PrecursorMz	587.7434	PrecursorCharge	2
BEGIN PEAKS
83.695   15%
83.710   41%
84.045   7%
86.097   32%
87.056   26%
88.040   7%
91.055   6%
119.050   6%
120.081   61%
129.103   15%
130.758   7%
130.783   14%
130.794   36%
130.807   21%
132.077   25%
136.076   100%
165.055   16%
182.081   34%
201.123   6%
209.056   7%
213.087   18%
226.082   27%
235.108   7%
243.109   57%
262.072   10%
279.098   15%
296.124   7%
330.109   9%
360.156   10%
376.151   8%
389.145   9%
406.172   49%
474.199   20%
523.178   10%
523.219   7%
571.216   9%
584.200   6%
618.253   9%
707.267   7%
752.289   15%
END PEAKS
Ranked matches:
1) NQYPDFNNY: 0.99
Mods: none
Chemical formula: C53H67N13O18
Precursor mass error: -0.4 ppm
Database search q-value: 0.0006
Neutral mass: 1173.472 Da
Order taken from the database: N1-Q2, P4-D5, F6-N7
Matched peaks: 84.045 is immonium Q-NH3, 87.056 is a1, 88.040 is immonium D, 120.081 is immonium F, 136.076 is immonium Y, 182.081 is y1, 213.087 is int. PD, 226.082 is b2-NH3, 243.109 is b2, 279.098 is y2-NH3, 296.124 is y2, 360.156 is int. PDF, 376.151 is int. YPD, 389.145 is b3-NH3, 406.172 is b3, 474.199 is int. PDFN, 523.219 is int. YPDF, 618.253 is b5, 752.289 is y6-NH3

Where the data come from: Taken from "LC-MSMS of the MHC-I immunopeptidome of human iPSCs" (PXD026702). Source organism: Homo sapiens. The sample: strain: Fibro-iPSC; material: cells; treatment: interferon gamma; dose: 40 ng/mL; time: 72 hours; extract: MHC class I immunoprecipitation (W6/32). Which protease was used? None; the peptides were measured undigested. Instrument: Q Exactive HF.